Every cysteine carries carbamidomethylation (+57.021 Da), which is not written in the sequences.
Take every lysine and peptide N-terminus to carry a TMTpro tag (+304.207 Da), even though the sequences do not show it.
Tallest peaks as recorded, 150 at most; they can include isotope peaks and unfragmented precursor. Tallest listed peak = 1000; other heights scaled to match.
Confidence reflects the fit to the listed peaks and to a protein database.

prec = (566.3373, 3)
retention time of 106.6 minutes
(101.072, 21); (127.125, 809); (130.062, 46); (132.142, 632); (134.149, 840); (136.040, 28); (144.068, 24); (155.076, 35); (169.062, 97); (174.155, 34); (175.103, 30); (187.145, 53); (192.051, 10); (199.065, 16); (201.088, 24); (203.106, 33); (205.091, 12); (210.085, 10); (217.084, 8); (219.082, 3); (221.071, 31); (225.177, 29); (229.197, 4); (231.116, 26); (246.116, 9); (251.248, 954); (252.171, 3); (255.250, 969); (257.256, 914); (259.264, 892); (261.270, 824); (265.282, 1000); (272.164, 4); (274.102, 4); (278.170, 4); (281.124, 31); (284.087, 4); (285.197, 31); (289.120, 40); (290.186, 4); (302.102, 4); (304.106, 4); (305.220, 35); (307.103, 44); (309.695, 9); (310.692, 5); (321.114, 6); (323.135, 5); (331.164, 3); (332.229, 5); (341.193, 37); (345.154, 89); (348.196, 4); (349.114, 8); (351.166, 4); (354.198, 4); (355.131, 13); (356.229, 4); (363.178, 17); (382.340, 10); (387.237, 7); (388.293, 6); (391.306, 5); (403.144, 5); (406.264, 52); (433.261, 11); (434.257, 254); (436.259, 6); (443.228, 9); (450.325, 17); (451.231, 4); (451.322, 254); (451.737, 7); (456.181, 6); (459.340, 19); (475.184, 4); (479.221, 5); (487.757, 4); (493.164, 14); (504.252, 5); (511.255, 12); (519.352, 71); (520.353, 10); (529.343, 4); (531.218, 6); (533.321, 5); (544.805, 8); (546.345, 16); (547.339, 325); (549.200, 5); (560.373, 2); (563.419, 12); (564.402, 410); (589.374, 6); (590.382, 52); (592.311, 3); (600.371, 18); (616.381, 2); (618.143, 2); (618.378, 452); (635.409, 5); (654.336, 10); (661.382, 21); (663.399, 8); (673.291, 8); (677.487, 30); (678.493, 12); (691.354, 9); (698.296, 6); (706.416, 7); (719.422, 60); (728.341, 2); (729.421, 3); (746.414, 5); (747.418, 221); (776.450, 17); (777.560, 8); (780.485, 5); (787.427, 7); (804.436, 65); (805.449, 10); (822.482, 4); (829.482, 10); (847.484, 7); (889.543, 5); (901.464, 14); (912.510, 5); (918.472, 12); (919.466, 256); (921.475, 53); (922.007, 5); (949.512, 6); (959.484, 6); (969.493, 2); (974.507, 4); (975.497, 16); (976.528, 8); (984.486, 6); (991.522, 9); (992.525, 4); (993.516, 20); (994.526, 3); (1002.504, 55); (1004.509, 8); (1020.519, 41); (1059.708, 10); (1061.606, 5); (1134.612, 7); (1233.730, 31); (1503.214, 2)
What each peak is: y1 at 451.322; y2 at 564.402; y3 at 677.487; b1 at 434.257; b2 at 547.339; b3 at 618.378; b4 at 747.418; b5 at 804.436; b6 at 919.466; b7 at 1020.519; y7-H2O at 1061.606; b3-H2O at 600.371; b6-H2O at 901.464; b7-H2O at 1002.504; a1 at 406.264; a3 at 590.382; a4 at 719.422; a5 at 776.450; a7 at 992.525; internal GDT at 274.102; internal EGDT at 403.144; reporter at 127.125; reporter at 132.142; reporter at 134.149; y3+i at 678.493
Putative IDs:
* ELAEGDTILK 99%
Modified residues: only the fixed ones
Precursor mass error: -0.2 ppm
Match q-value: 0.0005
Organism: Cricetulus griseus
Residues the ladder does not order: none

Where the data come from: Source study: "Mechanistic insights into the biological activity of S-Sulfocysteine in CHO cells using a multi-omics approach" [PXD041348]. Sample from Cricetulus griseus. Conditions of this sample: run type: fraction series; strain: CHO-K1 GS; material: cells; extract: tryptic peptides, high pH reversed-phase fraction; fraction: fraction 2. The protein sample was treated with trypsin for digestion. The mass spectrometer was timsTOF Pro.